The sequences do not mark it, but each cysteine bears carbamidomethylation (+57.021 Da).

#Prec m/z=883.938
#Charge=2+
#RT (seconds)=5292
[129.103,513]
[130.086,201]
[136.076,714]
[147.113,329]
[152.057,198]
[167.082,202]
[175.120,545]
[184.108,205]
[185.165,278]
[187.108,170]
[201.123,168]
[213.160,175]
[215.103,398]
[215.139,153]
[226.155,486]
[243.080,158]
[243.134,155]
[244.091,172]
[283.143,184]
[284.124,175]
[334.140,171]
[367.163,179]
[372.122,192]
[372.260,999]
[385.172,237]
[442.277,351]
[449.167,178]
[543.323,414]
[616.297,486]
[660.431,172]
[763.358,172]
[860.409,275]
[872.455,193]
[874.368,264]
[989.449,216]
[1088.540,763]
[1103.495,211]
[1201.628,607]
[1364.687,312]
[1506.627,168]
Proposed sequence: VDSTYLSEANWEPKK - 99%
PTMs: none; Elemental formula: C79H119N19O27; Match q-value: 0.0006; Taxon: Caenorhabditis elegans
Peak labels: 129.103 [y1-H2O], 130.086 [y1-NH3], 136.076 [imm(Y)], 147.113 [y1], 187.108 [a2], 201.123 [internal-LS], 215.103 [b2], 226.155 [internal-PK], 284.124 [b3-H2O], 372.260 [y3], 385.172 [b4-H2O], 872.455 [y7], 1088.540 [y9], 1201.628 [y10], 1364.687 [y11]

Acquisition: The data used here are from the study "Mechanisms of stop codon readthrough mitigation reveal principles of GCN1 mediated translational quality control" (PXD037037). Organisms in this study: Caenorhabditis elegans and Homo sapiens. Protease for the digest: trypsin. For these measurements the instrument was Q Exactive HF and fragmentation was done by HCD.